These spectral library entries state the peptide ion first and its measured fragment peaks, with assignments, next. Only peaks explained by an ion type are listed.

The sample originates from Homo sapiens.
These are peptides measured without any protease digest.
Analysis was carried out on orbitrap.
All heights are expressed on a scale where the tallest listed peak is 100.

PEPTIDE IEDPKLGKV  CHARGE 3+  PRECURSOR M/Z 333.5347
70.064;37.4 [P immonium] 72.081;33.5 [V immonium]
84.045;2.1 [E-H2O immonium] 84.081;10.4 [K-NH3 immonium]
86.097;100.0 [L/I immonium] 118.087;8.6 [y1]
186.124;7.9 [int(GK)] 215.139;14.5 [a2]
217.083;2.6 [int(ED-CO)] 226.156;12.1 [int(PK)]
227.067;5.3 [int(ED-H2O)] 243.135;15.2 [b2]
245.077;5.8 [int(ED)] 246.182;4.9 [y2]
299.209;4.5 [int(KLG)] 303.204;8.6 [y3]
339.240;5.3 [int(PKL)] 358.162;17.8 [b3]
396.263;1.5 [int(PKLG)] 398.278;1.3 [y4-H2O]
416.288;18.9 [y4] 427.305;6.3 [int(KLGK)]
443.258;1.2 [y8(2+)] 524.357;22.9 [int(PKLGK)]
544.383;19.7 [y5] 565.299;1.5 [b5-H2O]
624.410;5.6 [y6-NH3] 641.434;75.0 [y6]
867.501;4.7 [y8-H2O]
Posterior probability: 99%

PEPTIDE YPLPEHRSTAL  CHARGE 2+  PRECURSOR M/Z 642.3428
110.072;1.6 [H immonium] 136.076;7.0 [Y immonium]
183.150;4.9 [int(PL-CO)] 211.144;3.8 [int(PL)]
233.129;10.5 [a2] 261.124;19.7 [b2]
356.198;1.3 [b3-H2O] 374.208;5.2 [b3]
547.321;1.5 [y5] 684.382;9.4 [y6]
813.428;3.5 [y7] 892.470;8.4 [y8-H2O]
893.463;1.7 [b7] 910.479;100.0 [y8]
1023.560;21.3 [y9] 1120.617;15.0 [y10]
1152.577;2.5 [b10] 1283.685;41.2 [prec]
Posterior probability: 99%

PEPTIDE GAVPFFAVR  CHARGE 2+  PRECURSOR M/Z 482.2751
70.065;21.6 [P immonium] 72.081;44.3 [V immonium]
101.072;1.4 [a2] 120.081;2.9 [F immonium]
129.066;3.7 [b2] 175.119;5.7 [y1]
200.140;1.4 [a3] 217.134;14.8 [int(PF-CO)]
228.135;4.4 [b3] 245.129;8.0 [int(PF)]
345.226;4.0 [y3] 392.197;2.4 [int(PFF)]
463.236;3.0 [int(PFFA)] 492.293;28.7 [y4]
639.361;24.0 [y5] 719.385;1.6 [y6-NH3]
736.415;100.0 [y6]
Posterior probability: 99%